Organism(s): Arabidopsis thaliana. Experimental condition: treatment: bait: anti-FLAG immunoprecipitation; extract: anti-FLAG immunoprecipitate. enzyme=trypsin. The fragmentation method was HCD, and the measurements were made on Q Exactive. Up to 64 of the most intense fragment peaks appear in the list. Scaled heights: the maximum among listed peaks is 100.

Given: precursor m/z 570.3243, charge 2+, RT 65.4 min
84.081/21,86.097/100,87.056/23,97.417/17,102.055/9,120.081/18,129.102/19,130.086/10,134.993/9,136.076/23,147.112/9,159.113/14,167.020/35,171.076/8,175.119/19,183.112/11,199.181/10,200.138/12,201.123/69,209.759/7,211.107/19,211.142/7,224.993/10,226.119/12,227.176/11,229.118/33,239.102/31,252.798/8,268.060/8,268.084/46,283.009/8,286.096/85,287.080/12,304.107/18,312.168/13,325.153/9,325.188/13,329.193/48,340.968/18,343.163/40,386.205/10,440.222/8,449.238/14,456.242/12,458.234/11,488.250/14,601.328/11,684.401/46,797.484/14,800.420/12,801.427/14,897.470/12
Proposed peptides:
* DLNLIIEPGR 0.99
PTMs: none; Molecular formula: C50H86N14O16; Calculated monoisotopic mass: 1138.6346 Da; Mass error: -0.5 ppm; Explained intensity: 46%; Bonds covered: 6 of 9; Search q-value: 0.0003; Precursor neutral mass: 1138.634 Da; Residues the ladder does not order: D1-L2, P8-G9
Explained peaks: immonium L/I (86.097); a2 (201.123); y3 (329.193); y6 (684.401); b3 (343.163); b2 (229.118); immonium N (87.056); b2-H2O (211.107); y1 (175.119); y7 (797.484); y3-NH3 (312.168); b4 (456.242); int LI (227.176); y4 (458.234); int LI-CO (199.181); b3-H2O (325.153); immonium E (102.055); y4-H2O (440.222)